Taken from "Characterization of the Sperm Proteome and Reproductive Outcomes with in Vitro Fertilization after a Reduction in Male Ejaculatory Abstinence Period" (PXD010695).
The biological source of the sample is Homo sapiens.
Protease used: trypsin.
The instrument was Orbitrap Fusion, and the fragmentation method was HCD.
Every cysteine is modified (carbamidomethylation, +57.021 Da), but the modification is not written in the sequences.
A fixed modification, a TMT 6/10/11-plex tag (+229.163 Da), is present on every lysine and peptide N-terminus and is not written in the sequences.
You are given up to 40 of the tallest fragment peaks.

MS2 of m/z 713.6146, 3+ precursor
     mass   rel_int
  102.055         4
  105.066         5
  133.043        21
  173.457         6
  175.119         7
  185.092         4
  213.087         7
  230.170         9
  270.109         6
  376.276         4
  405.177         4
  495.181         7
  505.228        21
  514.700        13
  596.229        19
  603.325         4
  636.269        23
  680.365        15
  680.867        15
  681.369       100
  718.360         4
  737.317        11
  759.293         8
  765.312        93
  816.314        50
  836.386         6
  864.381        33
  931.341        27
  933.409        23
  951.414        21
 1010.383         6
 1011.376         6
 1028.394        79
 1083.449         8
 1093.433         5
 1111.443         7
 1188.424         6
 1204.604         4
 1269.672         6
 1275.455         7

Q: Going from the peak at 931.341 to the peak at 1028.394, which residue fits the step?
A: For a gap of 97.053, the match is proline (P), with residue mass 97.053.

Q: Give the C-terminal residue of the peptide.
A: The residue is arginine (R).

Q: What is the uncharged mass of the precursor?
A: Neutral mass: 2137.822 Da; formula: (m/z − 1.00728) × 3.

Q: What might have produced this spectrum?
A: CDMEVSCPDGYTCCR
How sure: 0.99
Competing matches: n/a

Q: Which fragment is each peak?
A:
102.055 Imm-E
133.043 Imm-C(cam)
175.119 y1
185.092 internal PD-CO
213.087 internal PD
230.170 cleaved tag
270.109 internal PDG
495.181 y3
505.228 b2
514.700 y8²⁺
596.229 y4
636.269 b3
737.317 a4
759.293 y5
765.312 b4
816.314 y6
836.386 a5
864.381 b5
931.341 y7
933.409 b6-H2O
951.414 b6
1010.383 y8-H2O
1011.376 y8-NH3
1028.394 y8
1083.449 a7
1093.433 b7-H2O
1111.443 b7
1188.424 y9
1275.455 y10